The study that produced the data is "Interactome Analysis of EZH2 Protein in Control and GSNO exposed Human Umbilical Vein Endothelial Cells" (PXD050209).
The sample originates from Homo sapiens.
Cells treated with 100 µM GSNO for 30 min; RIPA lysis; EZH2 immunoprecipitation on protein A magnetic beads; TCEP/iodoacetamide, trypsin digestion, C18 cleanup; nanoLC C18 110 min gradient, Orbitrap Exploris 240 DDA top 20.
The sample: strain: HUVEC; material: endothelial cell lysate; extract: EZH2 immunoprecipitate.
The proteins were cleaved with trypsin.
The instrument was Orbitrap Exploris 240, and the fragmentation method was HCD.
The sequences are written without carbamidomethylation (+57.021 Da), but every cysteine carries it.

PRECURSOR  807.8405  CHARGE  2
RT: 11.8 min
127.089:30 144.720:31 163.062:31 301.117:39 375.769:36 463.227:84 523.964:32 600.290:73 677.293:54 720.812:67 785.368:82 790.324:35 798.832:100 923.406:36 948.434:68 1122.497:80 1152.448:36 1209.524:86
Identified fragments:
precursor-H2O^2+	798.832
y12	1209.524
y5	463.227
y8	785.368
y11	1122.497
y6	600.290
y9	948.434
y15^2+	720.812
y14^2+	677.293
b4-H2O	301.117
b12	1152.448
Likeliest peptide: SSSGSSSSYGQHGSGSR
Reliability: 0.99
Other candidates: none
Modifications: none | Precursor error: -0.1 ppm | Cleavages seen: 8 of 16 | Species: Homo sapiens | Neutral mass: 1613.666 Da